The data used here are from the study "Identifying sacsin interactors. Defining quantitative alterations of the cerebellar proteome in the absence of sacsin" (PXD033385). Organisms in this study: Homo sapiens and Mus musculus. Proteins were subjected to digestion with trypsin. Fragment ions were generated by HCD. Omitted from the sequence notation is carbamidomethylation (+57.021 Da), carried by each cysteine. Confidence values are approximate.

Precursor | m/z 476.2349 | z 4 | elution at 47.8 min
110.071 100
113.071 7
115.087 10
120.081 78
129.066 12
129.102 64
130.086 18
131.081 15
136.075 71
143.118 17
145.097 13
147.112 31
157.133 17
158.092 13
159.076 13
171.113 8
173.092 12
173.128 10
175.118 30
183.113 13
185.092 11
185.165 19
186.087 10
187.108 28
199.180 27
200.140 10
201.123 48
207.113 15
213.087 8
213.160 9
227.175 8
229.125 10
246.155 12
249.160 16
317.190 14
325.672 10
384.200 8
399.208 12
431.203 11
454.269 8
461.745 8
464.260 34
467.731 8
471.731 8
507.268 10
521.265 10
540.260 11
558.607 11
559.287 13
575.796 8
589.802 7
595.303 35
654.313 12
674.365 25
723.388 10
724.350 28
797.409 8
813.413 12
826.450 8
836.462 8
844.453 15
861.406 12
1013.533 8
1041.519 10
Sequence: DLHRQFPFHEMFAAR [99%]
Modifications: none; Molecular formula: C87H124N26O21S; Mass error: -2.6 ppm; Intensity explained: 45%; Bond coverage: 10 of 14; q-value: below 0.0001; Observed mass: 1900.910 Da
Marked peaks: 110.071 is immonium H, 120.081 is immonium F, 201.123 is a2, 595.303 is y5, 464.260 is y4, 175.118 is y1, 724.350 is y6, 317.190 is y3, 158.092 is y1-NH3, 399.208 is b6²⁺, 861.406 is y7, 246.155 is y2, 654.313 is b10²⁺, 558.607 is y13³⁺, 431.203 is y7²⁺, 521.265 is b8²⁺, 325.672 is b5²⁺, 1041.519 is b8, 229.125 is y2-NH3, 1013.533 is a8, 471.731 is p-H2O⁴⁺, 797.409 is b6, 589.802 is b9²⁺